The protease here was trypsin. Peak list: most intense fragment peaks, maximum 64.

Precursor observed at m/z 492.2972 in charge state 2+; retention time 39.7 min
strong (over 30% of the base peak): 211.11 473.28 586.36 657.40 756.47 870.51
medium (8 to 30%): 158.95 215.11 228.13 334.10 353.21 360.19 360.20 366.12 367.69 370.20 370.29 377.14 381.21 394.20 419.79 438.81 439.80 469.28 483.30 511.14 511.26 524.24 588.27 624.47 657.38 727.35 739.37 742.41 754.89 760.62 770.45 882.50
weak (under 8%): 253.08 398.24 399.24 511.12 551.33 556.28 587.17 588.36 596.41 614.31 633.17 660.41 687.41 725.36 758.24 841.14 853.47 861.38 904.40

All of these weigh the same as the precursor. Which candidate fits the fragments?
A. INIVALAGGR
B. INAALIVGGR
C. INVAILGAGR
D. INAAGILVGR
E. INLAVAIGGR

INVAILGAGR, option C. Match counts for b and y ions: 4 for A, 4 for B, 7 for C, 3 for D and 3 for E.

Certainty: 99%
Peak identities:
y6	586.36
y7	657.40
y8	756.47
y9	870.51
y5	473.28
b2-NH3	211.11
b4-NH3	381.21
y4	360.20
prec-H2O 2+	483.30
y2-NH3	215.11
b4	398.24